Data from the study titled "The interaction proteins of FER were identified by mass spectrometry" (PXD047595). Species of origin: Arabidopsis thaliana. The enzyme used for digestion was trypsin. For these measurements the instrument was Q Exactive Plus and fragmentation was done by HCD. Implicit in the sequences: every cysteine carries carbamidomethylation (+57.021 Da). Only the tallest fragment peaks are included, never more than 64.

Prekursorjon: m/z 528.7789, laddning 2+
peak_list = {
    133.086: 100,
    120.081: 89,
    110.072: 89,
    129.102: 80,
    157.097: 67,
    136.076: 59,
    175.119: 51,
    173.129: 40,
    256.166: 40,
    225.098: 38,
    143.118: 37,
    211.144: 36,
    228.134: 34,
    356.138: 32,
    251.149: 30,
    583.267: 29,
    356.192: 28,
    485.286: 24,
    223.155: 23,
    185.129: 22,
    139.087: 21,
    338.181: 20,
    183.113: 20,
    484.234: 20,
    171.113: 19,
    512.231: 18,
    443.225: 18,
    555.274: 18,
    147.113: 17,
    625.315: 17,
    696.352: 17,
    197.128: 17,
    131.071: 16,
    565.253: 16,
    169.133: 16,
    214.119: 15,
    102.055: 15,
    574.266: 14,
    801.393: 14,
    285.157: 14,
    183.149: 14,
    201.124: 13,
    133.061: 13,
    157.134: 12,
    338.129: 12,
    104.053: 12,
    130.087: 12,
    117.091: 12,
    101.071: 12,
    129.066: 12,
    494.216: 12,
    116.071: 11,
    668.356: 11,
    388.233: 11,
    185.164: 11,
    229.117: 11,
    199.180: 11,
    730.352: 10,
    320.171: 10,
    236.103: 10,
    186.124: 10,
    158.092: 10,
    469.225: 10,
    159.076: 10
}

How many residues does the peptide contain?
It contains 11 residues.

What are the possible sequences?
- VGVAGVMSHIS (prob. 99%)

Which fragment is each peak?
{"356.192": "y3 +HIS", "443.225": "y4 +S", "574.266": "y5 +M", "730.352": "y7 +GV", "801.393": "y8 +A", "157.097": "b2 +VG", "256.166": "b3 +V", "201.124": "y2-18", "338.181": "y3-18", "139.087": "b2-18", "129.102": "a2", "228.134": "internal GVA", "285.157": "internal GVAG", "338.129": "internal MSH-18", "356.138": "internal MSH", "469.225": "internal MSHI", "104.053": "imm M", "110.072": "imm H"}

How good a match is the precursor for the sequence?
The computed m/z is 528.7790; the error is therefore -0.1 ppm.

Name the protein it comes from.
Phosphoglycerate kinase 1, chloroplastic (PGK1, Q9LD57), residues 442 to 452 (not unique: other genes encoding it, 2).

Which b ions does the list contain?
b2 and b3.